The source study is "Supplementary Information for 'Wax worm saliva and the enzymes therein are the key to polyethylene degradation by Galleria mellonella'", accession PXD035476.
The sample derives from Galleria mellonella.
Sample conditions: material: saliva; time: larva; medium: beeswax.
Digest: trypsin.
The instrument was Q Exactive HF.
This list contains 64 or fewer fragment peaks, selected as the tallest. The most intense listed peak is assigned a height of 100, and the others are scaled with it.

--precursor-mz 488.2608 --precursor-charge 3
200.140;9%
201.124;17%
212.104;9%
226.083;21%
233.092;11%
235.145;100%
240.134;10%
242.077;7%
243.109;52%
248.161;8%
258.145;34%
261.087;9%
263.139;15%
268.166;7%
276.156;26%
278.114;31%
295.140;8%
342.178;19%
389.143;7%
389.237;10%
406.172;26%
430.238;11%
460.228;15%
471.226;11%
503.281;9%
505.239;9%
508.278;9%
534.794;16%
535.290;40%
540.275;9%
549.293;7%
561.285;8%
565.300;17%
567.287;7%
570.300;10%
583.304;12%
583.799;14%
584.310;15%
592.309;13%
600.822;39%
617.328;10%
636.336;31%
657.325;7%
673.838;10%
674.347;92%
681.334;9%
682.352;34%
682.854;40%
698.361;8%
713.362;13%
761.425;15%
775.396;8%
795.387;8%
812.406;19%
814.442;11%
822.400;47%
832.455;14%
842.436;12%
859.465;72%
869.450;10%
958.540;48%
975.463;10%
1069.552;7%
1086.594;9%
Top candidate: VYNQVK[+57.0215]GNNLEK
ID confidence: highly likely, 90%
Close rivals: -
Formula: C63H103N19O21 | Explained intensity: 63% | Backbone bonds with an ion: 10 of 11 | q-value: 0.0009 | From protein: Apolipophorin isoform X1 (LOC113521068, A0A6J1X726) | Location: 337-348 | Species: Galleria mellonella | Neutral mass: 1461.761 Da
Fragment annotation:
mz,ion
235.15,a2
243.11,int(NQ)
258.15,y2-H2O
263.14,b2
276.16,y2
278.11,int(YN)
342.18,int(NQV)
389.24,y3
406.17,int(YNQ)
430.24,y7++
503.28,y4
505.24,b4
534.79,y9-H2O++
535.29,y9-NH3++
592.31,y10-NH3++
600.82,y10++
617.33,y5
657.33,y6-NH3
673.84,y11-NH3++
674.35,y6
682.35,y11++
682.85,y11++ M+1
842.44,y7-NH3
859.47,y7
958.54,y8
1069.55,y9-NH3
1086.59,y9